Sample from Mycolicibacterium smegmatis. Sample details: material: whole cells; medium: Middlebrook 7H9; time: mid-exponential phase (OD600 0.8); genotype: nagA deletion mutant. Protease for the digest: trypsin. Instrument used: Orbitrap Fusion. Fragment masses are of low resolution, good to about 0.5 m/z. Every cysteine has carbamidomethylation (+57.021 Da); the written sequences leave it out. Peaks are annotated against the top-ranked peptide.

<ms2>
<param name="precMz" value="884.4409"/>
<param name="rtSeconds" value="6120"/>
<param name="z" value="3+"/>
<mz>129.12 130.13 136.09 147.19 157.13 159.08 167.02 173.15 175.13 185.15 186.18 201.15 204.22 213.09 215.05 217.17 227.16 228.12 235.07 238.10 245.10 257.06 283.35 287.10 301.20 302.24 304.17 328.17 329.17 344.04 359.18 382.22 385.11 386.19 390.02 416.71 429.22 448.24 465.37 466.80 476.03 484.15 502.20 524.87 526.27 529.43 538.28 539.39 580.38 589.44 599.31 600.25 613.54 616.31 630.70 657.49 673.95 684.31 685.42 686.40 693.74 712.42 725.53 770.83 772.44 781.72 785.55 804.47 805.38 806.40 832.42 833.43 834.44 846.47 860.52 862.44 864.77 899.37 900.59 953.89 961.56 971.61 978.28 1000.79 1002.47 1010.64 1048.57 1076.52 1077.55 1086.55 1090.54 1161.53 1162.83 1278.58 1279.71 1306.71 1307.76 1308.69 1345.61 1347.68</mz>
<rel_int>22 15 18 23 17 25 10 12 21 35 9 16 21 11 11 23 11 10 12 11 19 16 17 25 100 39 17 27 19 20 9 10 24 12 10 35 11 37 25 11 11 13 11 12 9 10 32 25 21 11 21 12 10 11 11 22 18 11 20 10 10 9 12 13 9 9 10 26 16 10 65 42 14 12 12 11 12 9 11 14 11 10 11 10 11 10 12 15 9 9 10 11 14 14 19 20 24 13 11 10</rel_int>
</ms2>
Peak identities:
- 129.12: y(1)-H2O
- 147.19: y(1)
- 159.08: imm. W
- 201.15: b(3)++
- 204.22: y(2)
- 301.20: y(3)
- 304.17: b(2)
- 416.71: b(6)++
- 448.24: y(4)
- 465.37: b(7)++
- 538.28: b(4)
- 589.44: b(9)++
- 685.42: b(5)
- 686.40: b(5) iso1
- 804.47: a(6)
- 832.42: b(6)
- 833.43: b(6) iso1
- 862.44: y(7)
- 961.56: y(8)
- 1048.57: a(8) or y(18)-H2O++
- 1076.52: b(8)
- 1077.55: b(8) iso1
- 1090.54: y(9)
- 1161.53: y(10)
- 1306.71: b(10)
- 1345.61: y(12)
Hits:
  FRPHFFPFTEPSAEVDIWFPGK 99%
Modified residues: none
Elemental formula: C131H175N29O31
Calculated monoisotopic mass: 2650.3009 Da
Precursor error: -0.0 ppm
Backbone bonds with an ion: 17 of 21
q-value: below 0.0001
From protein: Phenylalanine--tRNA ligase alpha subunit (pheS, I7FN65)
Species: Mycolicibacterium smegmatis
Neutral mass: 2650.301 Da
Stretches of unproven order: F1-R2, P11-S12, D16-W18